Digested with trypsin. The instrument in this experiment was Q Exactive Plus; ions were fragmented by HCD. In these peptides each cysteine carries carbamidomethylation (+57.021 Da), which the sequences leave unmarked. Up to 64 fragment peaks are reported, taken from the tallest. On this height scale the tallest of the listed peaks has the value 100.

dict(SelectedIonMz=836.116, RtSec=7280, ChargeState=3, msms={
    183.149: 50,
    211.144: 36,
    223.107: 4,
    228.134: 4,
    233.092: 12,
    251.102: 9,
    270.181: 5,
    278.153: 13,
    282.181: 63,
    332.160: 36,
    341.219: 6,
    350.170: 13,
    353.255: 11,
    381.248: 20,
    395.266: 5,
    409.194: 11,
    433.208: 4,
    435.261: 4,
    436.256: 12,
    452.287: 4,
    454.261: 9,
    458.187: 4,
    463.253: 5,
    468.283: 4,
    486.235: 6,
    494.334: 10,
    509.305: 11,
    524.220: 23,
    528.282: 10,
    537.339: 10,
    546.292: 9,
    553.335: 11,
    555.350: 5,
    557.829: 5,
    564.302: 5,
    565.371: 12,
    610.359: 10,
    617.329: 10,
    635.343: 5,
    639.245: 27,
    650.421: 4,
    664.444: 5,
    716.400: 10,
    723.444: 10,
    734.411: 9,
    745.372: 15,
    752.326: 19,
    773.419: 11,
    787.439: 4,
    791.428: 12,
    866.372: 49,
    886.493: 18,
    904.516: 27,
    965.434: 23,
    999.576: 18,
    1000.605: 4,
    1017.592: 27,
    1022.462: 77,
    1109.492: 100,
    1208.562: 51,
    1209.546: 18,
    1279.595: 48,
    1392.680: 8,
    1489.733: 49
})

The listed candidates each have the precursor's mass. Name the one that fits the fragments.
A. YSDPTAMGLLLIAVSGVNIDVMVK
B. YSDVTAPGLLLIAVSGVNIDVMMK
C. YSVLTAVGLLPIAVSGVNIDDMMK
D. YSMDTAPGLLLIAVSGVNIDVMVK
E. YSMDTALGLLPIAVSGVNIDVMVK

The answer is C.

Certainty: secure
Peaks accounted for: 278.15 -> y2; 409.19 -> y3; 524.22 -> y4; 639.25 -> y5; 752.33 -> y6; 866.37 -> y7; 965.43 -> y8; 1022.46 -> y9; 1109.49 -> y10; 1208.56 -> y11; 1279.60 -> y12; 1392.68 -> y13; 1489.73 -> y14; 745.37 -> y14²⁺; 251.10 -> b2; 350.17 -> b3; 463.25 -> b4; 564.30 -> b5; 635.34 -> b6; 734.41 -> b7; 791.43 -> b8; 904.52 -> b9; 1017.59 -> b10; 233.09 -> b2-H2O; 332.16 -> b3-H2O; 546.29 -> b5-H2O; 617.33 -> b6-H2O; 716.40 -> b7-H2O; 773.42 -> b8-H2O; 886.49 -> b9-H2O; 999.58 -> b10-H2O; 223.11 -> a2; 435.26 -> a4; 183.15 -> internal LP-CO; 211.14 -> internal LP; 228.13 -> internal NI; 270.18 -> internal VGL; 282.18 -> internal PIA; 341.22 -> internal AVGL; 381.25 -> internal GLLP; 395.27 -> internal LPIA; 458.19 -> internal NIDD; 468.28 -> internal PIAVS